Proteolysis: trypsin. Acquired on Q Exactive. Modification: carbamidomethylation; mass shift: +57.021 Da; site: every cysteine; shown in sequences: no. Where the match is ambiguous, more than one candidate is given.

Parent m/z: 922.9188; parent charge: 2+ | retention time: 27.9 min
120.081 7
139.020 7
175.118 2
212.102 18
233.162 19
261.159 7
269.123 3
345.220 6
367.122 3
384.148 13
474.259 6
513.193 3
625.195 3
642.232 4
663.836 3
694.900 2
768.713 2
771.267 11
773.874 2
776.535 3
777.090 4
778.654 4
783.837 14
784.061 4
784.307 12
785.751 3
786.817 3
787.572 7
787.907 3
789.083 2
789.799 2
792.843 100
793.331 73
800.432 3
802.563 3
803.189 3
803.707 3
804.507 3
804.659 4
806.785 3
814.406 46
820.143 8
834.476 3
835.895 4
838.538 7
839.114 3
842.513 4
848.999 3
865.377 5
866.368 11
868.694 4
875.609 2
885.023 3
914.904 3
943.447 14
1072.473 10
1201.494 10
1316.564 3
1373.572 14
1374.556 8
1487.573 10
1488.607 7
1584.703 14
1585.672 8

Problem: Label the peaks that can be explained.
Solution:
- y1 +R, 175.12
- y3 +GL, 345.22
- y4 +E, 474.26
- y7 +PNE, 814.41
- y8 +E, 943.45
- y9 +E, 1072.47
- y11 +DE, 1316.56
- y12 +G, 1373.57
- y14 +PN, 1584.70
- y14²⁺, 792.84
- y15²⁺ +F, 866.37
- b2 +IF, 261.16
- y14-H2O²⁺, 783.84
- a2, 233.16
- PN internal, 212.10
- PNG internal, 269.12
- PNGD internal, 384.15
- PNGDE internal, 513.19
- PNGDEE internal, 642.23
- immonium F, 120.08

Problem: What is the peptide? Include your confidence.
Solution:
1) IFPNGDEEEPNEEGLR (99%)

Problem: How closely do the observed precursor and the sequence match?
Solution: Since the calculated m/z is 922.9185, the error works out to +0.3 ppm.

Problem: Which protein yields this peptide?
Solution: Aryl-phospho-beta-D-glucosidase BglH (bglH, P40740), residues 92 to 107.

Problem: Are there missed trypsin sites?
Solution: There are none.